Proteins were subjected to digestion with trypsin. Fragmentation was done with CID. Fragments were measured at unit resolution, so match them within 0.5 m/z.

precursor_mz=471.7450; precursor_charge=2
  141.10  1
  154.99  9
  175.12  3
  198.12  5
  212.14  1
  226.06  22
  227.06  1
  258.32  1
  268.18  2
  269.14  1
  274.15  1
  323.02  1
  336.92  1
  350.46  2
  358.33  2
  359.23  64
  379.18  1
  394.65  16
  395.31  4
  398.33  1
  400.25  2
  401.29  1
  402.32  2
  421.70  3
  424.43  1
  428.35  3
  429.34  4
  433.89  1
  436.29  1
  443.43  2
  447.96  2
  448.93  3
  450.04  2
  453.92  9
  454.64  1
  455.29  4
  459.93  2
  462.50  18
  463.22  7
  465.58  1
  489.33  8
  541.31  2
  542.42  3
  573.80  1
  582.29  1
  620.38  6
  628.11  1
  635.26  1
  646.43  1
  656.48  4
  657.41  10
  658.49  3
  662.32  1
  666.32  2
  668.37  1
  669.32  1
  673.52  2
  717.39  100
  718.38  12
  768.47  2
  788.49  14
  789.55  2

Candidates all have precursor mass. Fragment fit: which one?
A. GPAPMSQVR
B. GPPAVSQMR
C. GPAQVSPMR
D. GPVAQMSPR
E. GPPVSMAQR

A
Matched b and y fragment ions: 17 for A, 9 for B, 9 for C, 7 for D and 6 for E.

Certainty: confident
Fragment matches: b2+ (154.99); y1+ (175.12); a3+ (198.12); b3+ (226.06); y6++ (359.23); y7++ (394.65); y8++ (443.43); prec-H2O++ (462.50); y4+ (489.33); b6+ (541.31); y5+ (620.38); y6+ (717.39); y6+ isotope (718.38); b8+ (768.47); y7+ (788.49); y7+ isotope (789.55)